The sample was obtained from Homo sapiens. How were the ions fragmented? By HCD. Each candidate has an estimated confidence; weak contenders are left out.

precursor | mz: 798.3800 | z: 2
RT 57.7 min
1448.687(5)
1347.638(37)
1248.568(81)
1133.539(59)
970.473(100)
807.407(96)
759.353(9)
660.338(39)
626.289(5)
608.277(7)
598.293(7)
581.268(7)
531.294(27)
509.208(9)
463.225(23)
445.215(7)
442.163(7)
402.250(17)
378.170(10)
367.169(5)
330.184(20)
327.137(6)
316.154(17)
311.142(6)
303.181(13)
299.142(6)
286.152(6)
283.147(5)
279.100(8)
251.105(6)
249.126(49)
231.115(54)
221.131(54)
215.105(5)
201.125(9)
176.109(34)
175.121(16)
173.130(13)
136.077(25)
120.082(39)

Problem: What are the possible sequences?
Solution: FTVDYYFEEVQR
Match confidence: high
Also possible: none

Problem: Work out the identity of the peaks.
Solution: y7 at 970.473, y6 at 807.407, y9 at 1248.568, y8 at 1133.539, b2-H2O at 231.115, a2 at 221.131, b2 at 249.126, imm. F at 120.082, y5 at 660.338, y10 at 1347.638, y4 at 531.294, imm. Y at 136.077, b4 at 463.225, b3-H2O at 330.184, y3 at 402.250, int. TVD at 316.154, y1 at 175.121, int. TV-CO at 173.130, y2 at 303.181, int. VDY at 378.170, int. TV at 201.125, int. DY at 279.100, b5-H2O at 608.277, a5 at 598.293, int. DYY at 442.163, b4-H2O at 445.215, int. DY-CO at 251.105, int. YY-CO at 299.142, y2-NH3 at 286.152, int. YF at 311.142, int. YY at 327.137, int. VD at 215.105, int. YF-CO at 283.147, y11 at 1448.687, b5 at 626.289

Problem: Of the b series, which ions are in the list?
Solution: b2, b4 and b5.

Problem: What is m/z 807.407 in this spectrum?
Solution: You are looking at y6 at m/z 807.407, which corresponds to the last 6 residues (FEEVQR), charge 1+.

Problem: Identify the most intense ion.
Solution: The peak at m/z 970.473 comes from y7, that is, the last 7 residues (YFEEVQR), charge 1+.

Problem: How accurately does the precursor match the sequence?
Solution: m/z calculated: 798.3725. Resulting error: +9.4 ppm.